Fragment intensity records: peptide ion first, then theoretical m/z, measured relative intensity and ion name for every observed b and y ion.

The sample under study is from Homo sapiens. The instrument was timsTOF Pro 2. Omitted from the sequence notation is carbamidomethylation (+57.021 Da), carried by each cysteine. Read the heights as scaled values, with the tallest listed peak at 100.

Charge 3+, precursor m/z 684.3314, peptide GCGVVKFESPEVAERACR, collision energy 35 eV
218.059 43 b2+
275.081 20 b3+
346.169 25 y5++
374.149 100 b4+
381.687 25 y6++
406.187 44 y3+
431.222 53 y7++
473.218 34 b5+
544.269 38 y9++
562.288 42 y4+
587.785 69 y10++
595.779 18 b11++
652.307 35 y11++
725.841 35 y12++
745.353 43 b14++
789.888 62 y13++
839.422 89 y14++
861.436 45 y7+
877.424 9 b8+
917.467 32 y16++
1087.531 20 y9+
1174.563 43 y10+
1303.606 21 y11+

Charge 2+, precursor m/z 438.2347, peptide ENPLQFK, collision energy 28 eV
244.093 22 b2+
294.181 48 y2+
422.240 42 y3+
535.324 100 y4+
632.377 22 y5+

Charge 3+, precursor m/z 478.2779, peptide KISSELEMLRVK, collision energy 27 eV
402.282 16 y3+
416.250 15 b4+
444.770 19 y7++
509.292 22 y8++
515.366 27 y4+
545.293 76 b5+
552.808 30 y9++
594.326 16 b10++
596.324 69 y10++
646.407 100 y5+
658.377 15 b6+
775.449 34 y6+
787.420 34 b7+
888.534 18 y7+
1017.576 31 y8+
1104.608 8 y9+
1191.640 29 y10+

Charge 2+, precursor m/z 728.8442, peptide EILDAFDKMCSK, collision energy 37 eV
234.145 64 y2+
243.134 77 b2+
356.218 23 b3+
394.175 94 y3+
471.245 19 b4+
525.216 100 y4+
542.282 98 b5+
653.311 40 y5+
689.350 43 b6+
768.338 23 y6+
915.406 96 y7+
986.443 21 y8+
1063.513 38 b9+
1101.470 87 y9+
1214.554 64 y10+
1223.543 19 b10+
1310.576 43 b11+

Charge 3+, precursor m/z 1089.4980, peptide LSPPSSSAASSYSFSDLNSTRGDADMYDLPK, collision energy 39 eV
357.250 71 y3+
569.293 20 b6+
656.325 20 b7+
691.324 22 y12++
1022.968 22 y18++
1135.527 20 b12+
1235.047 22 y22++
1270.566 100 y23++
1306.084 20 y24++
1349.600 20 y25++
1393.116 31 y26++
1485.159 55 y28++